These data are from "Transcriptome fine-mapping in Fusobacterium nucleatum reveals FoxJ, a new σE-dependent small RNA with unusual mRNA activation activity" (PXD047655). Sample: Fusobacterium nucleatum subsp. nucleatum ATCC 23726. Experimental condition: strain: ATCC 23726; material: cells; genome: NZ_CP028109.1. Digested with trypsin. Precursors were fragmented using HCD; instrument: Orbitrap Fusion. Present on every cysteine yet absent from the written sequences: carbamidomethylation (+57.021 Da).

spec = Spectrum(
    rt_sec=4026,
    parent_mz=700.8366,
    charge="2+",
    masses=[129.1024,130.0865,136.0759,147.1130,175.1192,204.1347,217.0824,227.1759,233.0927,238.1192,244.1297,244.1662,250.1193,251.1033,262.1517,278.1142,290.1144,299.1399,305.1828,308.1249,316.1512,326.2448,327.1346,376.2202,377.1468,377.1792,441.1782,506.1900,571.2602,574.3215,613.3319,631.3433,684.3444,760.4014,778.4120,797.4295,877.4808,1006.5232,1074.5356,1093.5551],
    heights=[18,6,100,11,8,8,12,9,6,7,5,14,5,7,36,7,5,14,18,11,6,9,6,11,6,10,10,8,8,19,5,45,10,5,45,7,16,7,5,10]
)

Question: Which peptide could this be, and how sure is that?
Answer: SGYSEVFGPTATGK
Chance of being right: 99%

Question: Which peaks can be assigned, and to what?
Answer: 129.10: y1-H2O | 130.09: y1-NH3 | 136.08: immonium Y | 147.11: y1 | 204.13: y2 | 217.08: int(SE) | 233.09: int(YS-H2O) | 251.10: int(YS) | 290.11: b3-H2O | 305.18: y3 | 308.12: b3 | 316.15: int(SEV) | 376.22: y4 | 377.15: b4-H2O | 506.19: b5-H2O | 574.32: y6 | 613.33: y7-H2O | 631.34: y7 | 760.40: y8-H2O | 778.41: y8 | 877.48: y9 | 1006.52: y10 | 1093.56: y11

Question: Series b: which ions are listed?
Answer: b3.

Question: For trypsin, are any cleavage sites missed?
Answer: No.